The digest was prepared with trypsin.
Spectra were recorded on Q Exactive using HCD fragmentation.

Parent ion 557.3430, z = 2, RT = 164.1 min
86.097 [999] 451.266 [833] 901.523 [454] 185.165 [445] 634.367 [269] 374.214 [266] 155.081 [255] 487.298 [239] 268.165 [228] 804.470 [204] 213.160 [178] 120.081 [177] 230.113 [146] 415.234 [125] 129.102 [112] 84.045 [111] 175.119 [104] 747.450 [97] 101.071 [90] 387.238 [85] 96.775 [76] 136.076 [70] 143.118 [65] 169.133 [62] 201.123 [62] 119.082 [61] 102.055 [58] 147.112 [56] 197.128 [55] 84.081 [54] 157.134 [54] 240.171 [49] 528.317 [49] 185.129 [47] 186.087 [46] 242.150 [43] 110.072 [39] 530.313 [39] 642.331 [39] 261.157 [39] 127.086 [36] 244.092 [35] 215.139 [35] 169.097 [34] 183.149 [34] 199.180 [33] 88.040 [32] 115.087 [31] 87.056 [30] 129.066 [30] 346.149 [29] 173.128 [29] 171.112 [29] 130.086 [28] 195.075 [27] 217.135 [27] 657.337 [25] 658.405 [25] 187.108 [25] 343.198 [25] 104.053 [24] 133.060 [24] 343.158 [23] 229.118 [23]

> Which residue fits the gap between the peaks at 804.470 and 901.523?
The two peaks differ by 97.053; this matches proline (P), residue mass 97.053.

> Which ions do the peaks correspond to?
175.12 y1 +R; 374.21 y4 +GAA; 487.30 y5 +I; 634.37 y6 +F; 747.45 y7 +L; 804.47 y8 +G; 901.52 y9 +P; 451.27 y9^2; 213.16 b2 +IV; 185.17 a2; 101.07 internal GA-CO; 127.09 internal PG-CO; 129.07 internal GA; 143.12 internal GL-CO; 155.08 internal PG; 169.13 internal VP-CO; 171.11 internal GL; 197.13 internal VP; 242.15 internal IGA; 261.16 internal LF; 268.17 internal PGL; 415.23 internal PGLF; 528.32 internal PGLFI; 86.10 imm. L/I; 120.08 imm. F

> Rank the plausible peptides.
IVPGLFIGAAR
Confidence: confident, 99%
Other contenders: none close